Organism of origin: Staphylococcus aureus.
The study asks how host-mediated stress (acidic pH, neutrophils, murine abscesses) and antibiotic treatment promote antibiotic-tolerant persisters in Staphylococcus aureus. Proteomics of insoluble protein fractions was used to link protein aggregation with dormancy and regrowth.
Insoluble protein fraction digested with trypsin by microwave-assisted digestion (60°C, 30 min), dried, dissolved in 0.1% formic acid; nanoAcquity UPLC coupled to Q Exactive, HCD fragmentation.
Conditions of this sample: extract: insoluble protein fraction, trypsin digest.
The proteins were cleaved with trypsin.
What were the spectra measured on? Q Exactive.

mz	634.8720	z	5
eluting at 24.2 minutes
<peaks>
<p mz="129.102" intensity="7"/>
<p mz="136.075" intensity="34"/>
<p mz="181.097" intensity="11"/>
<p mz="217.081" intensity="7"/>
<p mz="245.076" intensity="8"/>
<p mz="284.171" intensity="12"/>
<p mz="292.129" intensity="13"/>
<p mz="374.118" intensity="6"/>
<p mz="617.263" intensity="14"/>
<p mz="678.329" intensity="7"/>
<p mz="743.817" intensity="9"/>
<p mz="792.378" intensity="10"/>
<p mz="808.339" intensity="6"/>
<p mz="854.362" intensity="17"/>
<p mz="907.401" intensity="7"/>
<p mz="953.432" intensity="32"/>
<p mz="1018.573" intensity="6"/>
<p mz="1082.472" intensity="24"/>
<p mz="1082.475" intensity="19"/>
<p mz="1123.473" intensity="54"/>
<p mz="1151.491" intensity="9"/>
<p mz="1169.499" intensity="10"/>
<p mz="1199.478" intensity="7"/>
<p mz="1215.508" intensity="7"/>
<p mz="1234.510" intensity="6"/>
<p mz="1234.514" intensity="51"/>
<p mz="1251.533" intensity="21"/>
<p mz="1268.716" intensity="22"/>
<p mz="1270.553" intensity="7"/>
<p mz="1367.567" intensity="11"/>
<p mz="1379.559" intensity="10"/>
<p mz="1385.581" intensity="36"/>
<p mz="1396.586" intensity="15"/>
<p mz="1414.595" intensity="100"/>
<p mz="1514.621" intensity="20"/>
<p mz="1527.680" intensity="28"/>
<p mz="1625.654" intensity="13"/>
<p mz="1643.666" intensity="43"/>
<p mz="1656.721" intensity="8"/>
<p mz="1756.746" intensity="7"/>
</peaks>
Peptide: KDTHENEVESTDEEIYQSEDNHQEHK
Estimated confidence: 99%
Modified residues: none; Calculated monoisotopic mass: 3169.3344 Da; Bond coverage: 17 of 25; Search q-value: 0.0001; Protein: Cell division protein FtsA (ftsA, P63764)
Assigned peaks: 284.171 is y2, 181.097 is y4 3+, 678.329 is y5, 792.378 is y6, 907.401 is y7, 1123.473 is y9, 1251.533 is y10, 1414.595 is y11, 1527.680 is y12, 1656.721 is y13, 854.362 is b7, 953.432 is b8, 1082.475 is b9, 1169.499 is b10, 1270.553 is b11, 1385.581 is b12, 1514.621 is b13, 1643.666 is b14, 1756.746 is b15, 1379.559 is b23 2+, 129.102 is y1-H2O, 1234.510 is y10-NH3, 617.263 is y10-H2O 2+, 1396.586 is y11-H2O, 1151.491 is b10-H2O, 1367.567 is b12-H2O, 1625.654 is b14-H2O, 217.081 is DT internal, 245.076 is DE internal, 292.129 is YQ internal, 374.118 is DEE internal, 136.075 is imm(Y)